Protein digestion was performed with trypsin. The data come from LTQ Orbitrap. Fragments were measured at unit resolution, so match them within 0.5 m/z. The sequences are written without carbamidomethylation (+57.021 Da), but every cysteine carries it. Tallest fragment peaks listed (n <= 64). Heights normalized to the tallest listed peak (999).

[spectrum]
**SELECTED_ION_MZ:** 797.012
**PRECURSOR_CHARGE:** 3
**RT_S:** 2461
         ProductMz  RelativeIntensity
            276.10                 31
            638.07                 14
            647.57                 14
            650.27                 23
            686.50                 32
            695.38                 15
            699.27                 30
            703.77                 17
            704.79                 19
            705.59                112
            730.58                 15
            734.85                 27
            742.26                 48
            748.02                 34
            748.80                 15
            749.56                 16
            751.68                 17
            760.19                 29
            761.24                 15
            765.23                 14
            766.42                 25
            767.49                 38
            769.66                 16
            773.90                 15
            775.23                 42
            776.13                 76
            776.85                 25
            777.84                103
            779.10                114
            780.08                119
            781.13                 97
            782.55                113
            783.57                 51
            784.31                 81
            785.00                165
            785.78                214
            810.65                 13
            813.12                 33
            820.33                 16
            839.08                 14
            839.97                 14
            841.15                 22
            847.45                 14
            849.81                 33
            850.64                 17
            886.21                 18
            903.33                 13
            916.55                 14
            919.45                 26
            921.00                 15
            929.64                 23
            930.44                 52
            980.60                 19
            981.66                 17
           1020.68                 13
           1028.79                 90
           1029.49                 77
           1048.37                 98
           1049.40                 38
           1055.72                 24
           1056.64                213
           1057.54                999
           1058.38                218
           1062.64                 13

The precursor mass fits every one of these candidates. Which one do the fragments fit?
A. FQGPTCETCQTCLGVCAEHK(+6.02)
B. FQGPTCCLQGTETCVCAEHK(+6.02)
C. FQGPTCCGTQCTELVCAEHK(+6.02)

The answer is A. Totals of matched b and y ions: 13 for A, 9 for B and 9 for C.

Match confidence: 99%
Peak labels:
- 276.10: b2
- 650.27: y5
- 686.50: y17^3
- 705.59: y18^3
- 734.85: y12^2
- 785.78: y13^2
- 849.81: y14^2
- 919.45: y8
- 1028.79: y17^2
- 1048.37: y18-H2O^2
- 1057.54: y18^2